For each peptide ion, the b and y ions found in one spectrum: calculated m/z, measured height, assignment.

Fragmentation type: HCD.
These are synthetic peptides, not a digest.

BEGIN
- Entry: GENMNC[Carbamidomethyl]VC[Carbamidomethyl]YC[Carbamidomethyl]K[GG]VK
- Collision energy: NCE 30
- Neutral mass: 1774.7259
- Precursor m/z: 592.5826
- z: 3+
Ion m/z,I,ion
147.11,32.0,y1
187.07,58.0,b2
246.18,13.0,y2
301.11,24.0,b3
324.68,3.0,y4 2+
406.21,4.0,y5 2+
486.23,17.0,y6 2+
488.32,21.0,y3
546.20,5.0,b5
615.78,16.0,y8 2+
648.35,51.0,y4
672.80,24.0,y9 2+
706.23,8.0,b6
738.32,14.0,y10 2+
795.34,12.0,y11 2+
811.41,74.0,y5
971.44,100.0,y6
1070.51,27.0,y7
1230.54,10.0,y8
1344.59,9.0,y9
END

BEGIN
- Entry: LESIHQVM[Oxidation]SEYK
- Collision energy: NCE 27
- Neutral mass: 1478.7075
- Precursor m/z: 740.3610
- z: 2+
Ion m/z,I,ion
147.11,9.0,y1
243.13,11.0,b2
310.18,22.0,y2
330.17,14.0,b3
439.22,1.0,y3
443.25,1.0,b4
519.24,25.0,y8 2+
526.25,6.0,y4
575.78,7.0,y9 2+
580.31,11.0,b5
585.78,3.0,b10 2+
619.30,37.0,y10 2+
673.29,8.0,y5
683.82,11.0,y11 2+
708.37,100.0,b6
772.35,11.0,y6
807.44,7.0,b7
900.41,19.0,y7
954.47,5.0,b8
1037.47,28.0,y8
1041.50,1.0,b9
1150.56,2.0,y9
1170.55,13.0,b10
1237.59,8.0,y10
1333.61,5.0,b11
END

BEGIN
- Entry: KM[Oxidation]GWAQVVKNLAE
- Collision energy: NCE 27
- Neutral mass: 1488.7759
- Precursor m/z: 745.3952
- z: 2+
Ion m/z,I,ion
148.06,21.6,y1
219.10,21.6,y2
276.14,18.9,b2
332.18,8.1,y3
333.16,2.7,b3
359.67,2.7,b6 2+
409.20,5.4,b7 2+
446.22,10.8,y4
519.24,16.2,b4
522.79,8.1,b9 2+
574.32,51.4,y5
579.81,48.7,b10 2+
636.35,100.0,b11 2+
671.87,89.2,b12 2+
673.39,29.7,y6
681.35,10.8,y12 2+
718.33,24.3,b6
772.46,13.5,y7
817.40,43.2,b7
900.51,10.8,y8
916.47,81.1,b8
971.55,18.9,y9
1044.57,21.6,b9
1157.63,2.7,y10
1158.61,8.1,b10
1214.65,21.6,y11
1361.69,8.1,y12
END

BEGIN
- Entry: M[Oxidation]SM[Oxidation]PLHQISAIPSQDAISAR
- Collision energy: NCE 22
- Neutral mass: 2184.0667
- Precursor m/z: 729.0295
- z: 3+
Ion m/z,I,ion
333.19,1.0,y3
429.19,3.0,b7 2+
472.74,73.0,y9 2+
485.73,6.0,b8 2+
517.31,2.0,y5
529.24,6.0,b9 2+
564.76,36.0,b10 2+
621.30,22.0,b11 2+
632.34,3.0,y6
760.39,4.0,y7
847.43,5.0,y8
944.48,100.0,y9
970.45,2.0,b8
1128.52,17.0,b10
1215.63,3.0,y12
1241.60,26.0,b11
END

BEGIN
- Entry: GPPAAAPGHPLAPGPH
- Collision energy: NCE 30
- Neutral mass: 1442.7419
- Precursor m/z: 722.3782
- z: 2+
Ion m/z,I,ion
155.08,27.0,b2
252.13,16.0,b3
253.13,10.0,y2
310.15,4.0,y3
323.17,19.0,b4
394.21,33.0,b5
407.20,44.0,y4
465.25,63.0,b6
478.24,11.0,y5
490.26,7.0,y10 2+
525.78,7.0,y11 2+
561.30,3.0,y12 2+
562.30,3.0,b7
619.32,2.0,b8
645.34,12.0,y14 2+
688.38,29.0,y7
693.87,10.0,y15 2+
756.38,12.0,b9
825.44,4.0,y8
882.46,8.0,y9
966.52,5.0,b11
979.51,100.0,y10
1037.55,21.0,b12
1050.55,28.0,y11
1121.59,17.0,y12
1191.63,4.0,b14
1192.62,10.0,y13
1289.67,41.0,y14
END

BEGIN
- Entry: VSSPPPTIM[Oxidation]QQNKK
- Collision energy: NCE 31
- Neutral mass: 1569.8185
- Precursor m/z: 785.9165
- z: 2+
Ion m/z,I,ion
147.11,2.0,y1
371.19,2.0,b4
552.30,4.0,y9 2+
600.82,20.0,y10 2+
649.35,100.0,y11 2+
692.87,17.0,y12 2+
736.38,2.0,y13 2+
792.40,3.0,y6
1103.59,12.0,y9
1200.64,19.0,y10
1297.69,4.0,y11
END

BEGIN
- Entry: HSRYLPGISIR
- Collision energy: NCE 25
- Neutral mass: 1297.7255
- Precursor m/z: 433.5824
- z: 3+
Ion m/z,I,ion
175.12,12.0,y1
191.10,5.0,b3 2+
225.10,2.0,b2
244.66,2.0,y4 2+
272.63,10.0,b4 2+
288.20,2.0,y2
321.70,73.0,y6 2+
329.18,74.0,b5 2+
375.24,32.0,y3
377.70,20.0,b6 2+
381.20,3.0,b3
406.21,15.0,b7 2+
462.76,11.0,b8 2+
488.32,11.0,y4
506.27,9.0,b9 2+
537.82,8.0,y9 2+
544.26,6.0,b4
545.34,47.0,y5
581.34,100.0,y10 2+
642.39,77.0,y6
657.35,40.0,b5
755.48,1.0,y7
811.42,10.0,b7
918.54,2.0,y8
END

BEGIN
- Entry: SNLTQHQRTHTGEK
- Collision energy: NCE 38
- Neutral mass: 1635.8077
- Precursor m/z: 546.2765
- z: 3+
Ion m/z,I,ion
147.11,36.0,y1
202.08,100.0,b2
276.16,4.0,y2
315.17,5.0,b3
333.18,30.0,y3
416.21,6.0,b4
434.22,30.0,y4
478.75,7.0,y8 2+
547.28,29.0,y9 2+
571.28,5.0,y5
602.30,15.0,b10 2+
611.31,21.0,y10 2+
652.83,19.0,b11 2+
661.83,51.0,y11 2+
672.33,8.0,y6
718.37,38.0,y12 2+
828.43,15.0,y7
956.49,13.0,y8
1093.55,17.0,y9
END

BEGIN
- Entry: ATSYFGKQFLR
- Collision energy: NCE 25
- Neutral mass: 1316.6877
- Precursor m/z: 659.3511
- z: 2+
Ion m/z,I,ion
173.09,17.0,b2
175.12,19.0,y1
260.12,5.0,b3
288.20,5.0,y2
423.19,8.0,b4
435.27,12.0,y3
448.26,18.0,y7 2+
529.79,33.0,y8 2+
563.33,24.0,y4
570.26,6.0,b5
573.31,100.0,y9 2+
623.83,42.0,y10 2+
691.42,14.0,y5
748.45,77.0,y6
755.37,3.0,b7
883.43,4.0,b8
895.51,65.0,y7
1030.50,2.0,b9
1058.58,15.0,y8
1143.58,5.0,b10
1145.61,27.0,y9
END